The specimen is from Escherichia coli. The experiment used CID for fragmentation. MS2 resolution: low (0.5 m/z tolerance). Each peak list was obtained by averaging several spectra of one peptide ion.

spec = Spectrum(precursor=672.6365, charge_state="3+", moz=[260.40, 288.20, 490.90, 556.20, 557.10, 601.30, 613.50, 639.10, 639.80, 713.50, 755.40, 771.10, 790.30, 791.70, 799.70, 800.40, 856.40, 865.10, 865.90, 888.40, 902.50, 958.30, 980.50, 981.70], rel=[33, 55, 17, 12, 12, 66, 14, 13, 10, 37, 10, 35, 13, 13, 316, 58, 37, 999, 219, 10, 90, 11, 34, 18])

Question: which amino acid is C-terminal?
The residue is lysine (K).

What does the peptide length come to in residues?
Peptide length = 17 residues.

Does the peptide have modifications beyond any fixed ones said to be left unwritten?
None.

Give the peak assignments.
980.50 -> y8, 713.50 -> y12++, 771.10 -> y13++ +D, 799.70 -> y14++ +G, 865.10 -> y15++ +M, 288.20 -> b2 +TW

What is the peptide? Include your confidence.
  TWMGDEANMPQTLQEHK: 99%

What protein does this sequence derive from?
Galactonate operon transcriptional repressor (dgoR, P31460), residues 180 to 196.

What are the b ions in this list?
b2.

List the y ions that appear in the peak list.
y8, y12, y13, y14 and y15.